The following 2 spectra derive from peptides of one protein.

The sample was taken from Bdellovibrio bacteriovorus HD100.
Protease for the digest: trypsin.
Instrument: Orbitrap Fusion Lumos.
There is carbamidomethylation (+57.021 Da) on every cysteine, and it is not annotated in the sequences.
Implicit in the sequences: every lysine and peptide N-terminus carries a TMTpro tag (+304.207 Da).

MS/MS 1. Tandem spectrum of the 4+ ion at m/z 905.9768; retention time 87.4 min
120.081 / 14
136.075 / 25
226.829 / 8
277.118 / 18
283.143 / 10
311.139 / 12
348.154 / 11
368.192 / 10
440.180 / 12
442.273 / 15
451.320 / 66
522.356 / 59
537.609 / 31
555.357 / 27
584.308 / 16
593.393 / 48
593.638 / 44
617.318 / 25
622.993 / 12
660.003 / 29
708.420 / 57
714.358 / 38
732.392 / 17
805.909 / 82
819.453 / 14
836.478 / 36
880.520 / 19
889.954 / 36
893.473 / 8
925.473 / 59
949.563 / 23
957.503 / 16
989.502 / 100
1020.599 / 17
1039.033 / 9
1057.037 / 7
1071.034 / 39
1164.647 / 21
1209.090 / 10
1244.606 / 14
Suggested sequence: HLPLDFHPMAM[Oxidation]PAAQYFEAIALQDAAK (good)
What each peak is: {"y1": 451.32, "y2": 522.36, "y3": 593.39, "y4": 708.42, "y5": 836.48, "y6": 949.56, "y7": 1020.60, "b1": 442.27, "b2": 555.36, "b5": 880.52, "b7": 1164.65, "b10²⁺": 732.39, "b11²⁺": 805.91, "b11³⁺": 537.61, "b13²⁺": 889.95, "b13³⁺": 593.64, "b14²⁺": 925.47, "b14³⁺": 617.32, "b15²⁺": 989.50, "b15³⁺": 660.00, "b16²⁺": 1071.03, "b16³⁺": 714.36, "b18²⁺": 1209.09, "b19²⁺": 1244.61, "y5-NH3": 819.45, "internal FE": 277.12, "internal YF-CO": 283.14, "internal YF": 311.14, "internal FEA": 348.15, "internal PAAQ": 368.19, "internal YFE": 440.18, "F immonium": 120.08, "Y immonium": 136.08}

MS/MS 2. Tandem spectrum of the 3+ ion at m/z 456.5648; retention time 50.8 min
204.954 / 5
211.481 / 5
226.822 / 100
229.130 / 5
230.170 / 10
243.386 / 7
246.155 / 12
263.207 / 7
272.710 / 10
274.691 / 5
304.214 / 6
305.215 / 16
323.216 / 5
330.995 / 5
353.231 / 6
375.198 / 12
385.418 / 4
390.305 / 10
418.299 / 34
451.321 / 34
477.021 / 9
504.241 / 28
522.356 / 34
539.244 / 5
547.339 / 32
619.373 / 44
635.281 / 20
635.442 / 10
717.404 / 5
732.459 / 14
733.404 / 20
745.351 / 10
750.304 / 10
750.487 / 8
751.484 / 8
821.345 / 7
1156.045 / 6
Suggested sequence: IEADMEEAR (firm)
What each peak is: {"y2": 246.16, "y3": 375.20, "y4": 504.24, "y5": 635.28, "y6": 750.30, "y7": 821.35, "b1": 418.30, "b2": 547.34, "b4": 733.40, "y2-NH3": 229.13, "a1": 390.31, "cleaved tag": 305.22}

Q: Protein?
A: Disulfide interchange protein (Bd0789, Q6MPQ8).

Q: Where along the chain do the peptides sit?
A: HLPLDFHPMAMPAAQYFEAIALQDAAK (138-164), IEADMEEAR (214-222).

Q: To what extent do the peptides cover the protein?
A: The peptides include 36 of the 260 residues of the protein (14%).